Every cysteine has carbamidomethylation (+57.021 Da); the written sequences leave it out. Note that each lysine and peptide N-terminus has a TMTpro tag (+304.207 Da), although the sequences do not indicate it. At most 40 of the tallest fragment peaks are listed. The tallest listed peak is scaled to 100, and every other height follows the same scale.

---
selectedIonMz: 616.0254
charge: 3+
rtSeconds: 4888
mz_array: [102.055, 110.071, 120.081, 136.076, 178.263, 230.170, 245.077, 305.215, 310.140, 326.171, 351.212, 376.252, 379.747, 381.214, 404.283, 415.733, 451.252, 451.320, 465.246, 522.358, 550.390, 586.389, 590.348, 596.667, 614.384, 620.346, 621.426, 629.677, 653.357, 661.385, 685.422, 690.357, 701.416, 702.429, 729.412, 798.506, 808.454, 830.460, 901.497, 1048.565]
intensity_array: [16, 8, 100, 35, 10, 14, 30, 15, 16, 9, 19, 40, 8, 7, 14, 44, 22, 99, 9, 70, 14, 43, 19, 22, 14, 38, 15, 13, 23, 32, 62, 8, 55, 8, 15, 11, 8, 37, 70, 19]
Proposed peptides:
1) APIDEAFLYAK (99%)
Monoisotopic mass: 1845.0533 Da
Mass error: +0.6 ppm
Share of listed intensity explained: 64%
Bond coverage: 9 of 10
From protein: Xaa-Pro aminopeptidase 3 (Xpnpep3, B7ZMP1)
Residues: 275-285
Species: Mus musculus
Measured neutral mass: 1845.054 Da
Matched peaks: Imm-E = 102.055; Imm-F = 120.081; Imm-Y = 136.076; int. DE = 245.077; tag ion = 305.215; int. PID = 326.171; b1 = 376.252; y1 = 451.320; y2 = 522.358; b3 = 586.389; y3 = 685.422; b4 = 701.416; y4 = 798.506; b5 = 830.460; b6 = 901.497; b7 = 1048.565

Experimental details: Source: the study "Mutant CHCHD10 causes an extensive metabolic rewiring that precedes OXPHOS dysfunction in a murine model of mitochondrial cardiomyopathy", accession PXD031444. The sample was sourced from Mus musculus. The sample: material: heart. Digested with trypsin. Spectra from Orbitrap Fusion Lumos, fragmentation method HCD.